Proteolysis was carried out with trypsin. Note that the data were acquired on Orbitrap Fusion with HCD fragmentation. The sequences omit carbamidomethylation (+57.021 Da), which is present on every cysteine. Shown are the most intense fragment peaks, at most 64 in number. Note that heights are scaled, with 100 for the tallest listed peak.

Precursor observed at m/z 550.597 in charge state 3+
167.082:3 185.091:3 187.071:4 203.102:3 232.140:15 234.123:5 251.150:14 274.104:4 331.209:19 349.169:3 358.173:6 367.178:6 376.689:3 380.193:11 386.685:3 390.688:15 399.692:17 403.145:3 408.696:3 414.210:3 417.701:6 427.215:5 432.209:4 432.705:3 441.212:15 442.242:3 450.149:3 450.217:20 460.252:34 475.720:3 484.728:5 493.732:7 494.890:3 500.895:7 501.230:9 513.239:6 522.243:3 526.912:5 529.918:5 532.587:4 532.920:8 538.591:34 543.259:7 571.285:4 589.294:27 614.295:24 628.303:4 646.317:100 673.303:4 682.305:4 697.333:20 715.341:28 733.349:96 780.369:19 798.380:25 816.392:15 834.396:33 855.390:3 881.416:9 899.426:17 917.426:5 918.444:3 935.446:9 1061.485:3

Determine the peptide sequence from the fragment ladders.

Precursor m/z 550.597, charge 3+, neutral mass 1648.769 Da.

y ions read from the C-terminal end; the starting point is water plus a proton (19.018):
y2 232.140: +213.122 = a gap (could be G + R, or N + V, in either order)
y3 331.209: +99.069 = V
y4 460.252: +129.043 = E
y5 589.294: +129.042 = E
y6 646.317: +57.023 = G
y7 733.349: +87.032 = S
y8 834.396: +101.047 = T
y9 935.446: +101.050 = T
Remaining mass between the last y ion and MH+: 714.33 = an unassigned stretch

b ions in order from the N-terminus, measured from a proton (1.007):
b2 251.150: +250.143 = a gap (could be H + L/I, in either order)
b3 380.193: +129.043 = E
b4 543.259: +163.066 = Y
b5 614.295: +71.036 = A
b6 715.341: +101.046 = T
b7 816.392: +101.051 = T
b ion 1061.485: +245.093 = a gap (could be M + N, in either order)

Sequence with mass gaps: (250.143 Da)EYATTTSGEEV(213.122 Da).

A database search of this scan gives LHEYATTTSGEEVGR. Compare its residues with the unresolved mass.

LH accounts for the 250.143 gap (calc. 250.143).
GR accounts for the 213.122 gap (calc. 213.123).
Calculated mass 1648.769 Da; observed 1648.769 Da.

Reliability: near certain, 99%
Explained peaks: 185.091 (TT-H2O internal), 187.071 (GE internal), 203.102 (TT internal), 232.140 (y2), 251.150 (b2), 274.104 (SGE internal), 331.209 (y3), 349.169 (b6-H2O++), 358.173 (b6++), 367.178 (y7++), 380.193 (b3), 399.692 (b7-H2O++), 403.145 (SGEE internal), 408.696 (b7++), 417.701 (y8++), 442.242 (y4-H2O), 450.217 (b8-H2O++), 460.252 (y4), 493.732 (b9-H2O++), 522.243 (b10-H2O++), 543.259 (b4), 571.285 (y5-H2O), 589.294 (y5), 614.295 (b5), 628.303 (y6-H2O), 646.317 (y6), 697.333 (b6-H2O), 715.341 (b6), 733.349 (y7), 798.380 (b7-H2O), 816.392 (b7), 834.396 (y8), 899.426 (b8-H2O), 935.446 (y9), 1061.485 (b10)